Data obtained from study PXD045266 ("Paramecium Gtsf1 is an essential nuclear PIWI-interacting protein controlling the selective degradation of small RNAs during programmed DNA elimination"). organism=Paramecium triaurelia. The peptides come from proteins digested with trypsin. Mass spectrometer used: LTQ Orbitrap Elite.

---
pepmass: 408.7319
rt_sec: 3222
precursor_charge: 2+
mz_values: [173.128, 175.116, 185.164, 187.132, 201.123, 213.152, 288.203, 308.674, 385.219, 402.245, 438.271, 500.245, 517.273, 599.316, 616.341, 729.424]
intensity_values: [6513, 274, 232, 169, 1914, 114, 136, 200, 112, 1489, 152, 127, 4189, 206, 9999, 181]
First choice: SLVDNLR - 0.50; or SLVDNIR - 0.50
Mass alone cannot separate the I and L versions.
Fragment assignments under the best match: 175.116 (y1), 288.203 (y2), 402.245 (y3), 517.273 (y4), 616.341 (y5), 308.674 (y5++), 729.424 (y6), 201.123 (b2), 385.219 (y3-NH3), 500.245 (y4-NH3), 599.316 (y5-NH3), 173.128 (a2)